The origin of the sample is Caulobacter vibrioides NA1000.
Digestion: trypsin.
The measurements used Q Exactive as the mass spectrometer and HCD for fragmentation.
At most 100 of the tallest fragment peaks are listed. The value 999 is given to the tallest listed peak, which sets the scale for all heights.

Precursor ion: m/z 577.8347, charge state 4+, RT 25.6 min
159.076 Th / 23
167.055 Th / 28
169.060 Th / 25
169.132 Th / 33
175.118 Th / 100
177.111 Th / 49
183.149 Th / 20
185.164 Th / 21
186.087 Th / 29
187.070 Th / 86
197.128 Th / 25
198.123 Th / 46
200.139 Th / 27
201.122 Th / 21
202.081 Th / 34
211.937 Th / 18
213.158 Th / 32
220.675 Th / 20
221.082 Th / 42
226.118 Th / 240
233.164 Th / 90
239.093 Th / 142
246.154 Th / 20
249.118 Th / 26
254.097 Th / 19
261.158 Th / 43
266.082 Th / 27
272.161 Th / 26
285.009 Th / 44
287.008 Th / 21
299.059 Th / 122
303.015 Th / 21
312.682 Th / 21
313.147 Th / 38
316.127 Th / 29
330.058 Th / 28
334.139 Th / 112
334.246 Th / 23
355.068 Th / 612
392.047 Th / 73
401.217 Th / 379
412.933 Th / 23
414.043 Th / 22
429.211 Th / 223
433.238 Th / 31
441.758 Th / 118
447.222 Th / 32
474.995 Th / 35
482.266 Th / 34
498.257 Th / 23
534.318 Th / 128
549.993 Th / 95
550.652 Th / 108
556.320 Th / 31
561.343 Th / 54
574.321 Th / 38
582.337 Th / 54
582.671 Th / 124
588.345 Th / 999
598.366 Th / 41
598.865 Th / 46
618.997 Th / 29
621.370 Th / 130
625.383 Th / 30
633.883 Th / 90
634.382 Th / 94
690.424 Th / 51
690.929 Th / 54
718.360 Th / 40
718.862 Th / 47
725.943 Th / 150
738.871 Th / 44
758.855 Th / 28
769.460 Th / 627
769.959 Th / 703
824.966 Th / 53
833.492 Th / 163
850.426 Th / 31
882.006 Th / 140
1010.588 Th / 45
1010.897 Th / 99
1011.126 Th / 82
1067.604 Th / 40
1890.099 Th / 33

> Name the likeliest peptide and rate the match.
{"EGFIVPQSALAKPEVLQGLRR": "99%"}

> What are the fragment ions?
588.345 is y16+++, 769.959 is y14++ M+1, 769.460 is y14++, 226.118 is int PQ, 429.211 is b4-H2O, 833.492 is y15++, 725.943 is y13++, 882.006 is y16++, 621.370 is y17+++, 534.318 is y9++, 334.139 is b3, 175.118 is y1, 634.382 is y11++ M+1, 633.883 is y11++, 233.164 is int FI-CO, 187.070 is b2, 690.929 is y12++ M+1, 824.966 is y15-NH3++, 690.424 is y12++, 198.123 is int PQ-CO, 598.865 is y10++ M+1, 261.158 is int FI, 598.366 is y10++, 1067.604 is b20++, 313.147 is int PQS, 169.132 is int VP-CO, 447.222 is b4, 213.158 is int IV, 316.127 is b3-H2O, 186.087 is int QG, 200.139 is int AK, 272.161 is int SAL, 197.128 is int VP, 169.060 is b2-H2O, 159.076 is a2, 185.164 is int IV-CO